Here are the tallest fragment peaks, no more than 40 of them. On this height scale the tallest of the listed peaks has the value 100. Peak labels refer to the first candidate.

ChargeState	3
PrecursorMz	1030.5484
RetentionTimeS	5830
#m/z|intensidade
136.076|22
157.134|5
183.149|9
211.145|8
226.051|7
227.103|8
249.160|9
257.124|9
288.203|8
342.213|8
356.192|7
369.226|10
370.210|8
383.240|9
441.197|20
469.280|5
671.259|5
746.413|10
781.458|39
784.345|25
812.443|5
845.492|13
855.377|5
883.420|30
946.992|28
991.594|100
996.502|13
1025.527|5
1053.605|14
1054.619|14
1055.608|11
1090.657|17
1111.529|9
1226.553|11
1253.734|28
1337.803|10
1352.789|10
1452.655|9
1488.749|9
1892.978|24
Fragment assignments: 157.13 a2, 342.21 a5, 369.23 y3, 370.21 b5, 469.28 b6, 812.44 y8, 946.99 y18 2+, 1488.75 y14, 1892.98 y18
Call: ALGGAVASTSLLGVPLGHNSSFLQGPAFAPPR 60%; alternatively something else 40%

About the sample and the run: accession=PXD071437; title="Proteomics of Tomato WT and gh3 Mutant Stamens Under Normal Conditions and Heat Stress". The sample was obtained from Solanum lycopersicum. Protease for the digest: trypsin. MS instrument: Q Exactive.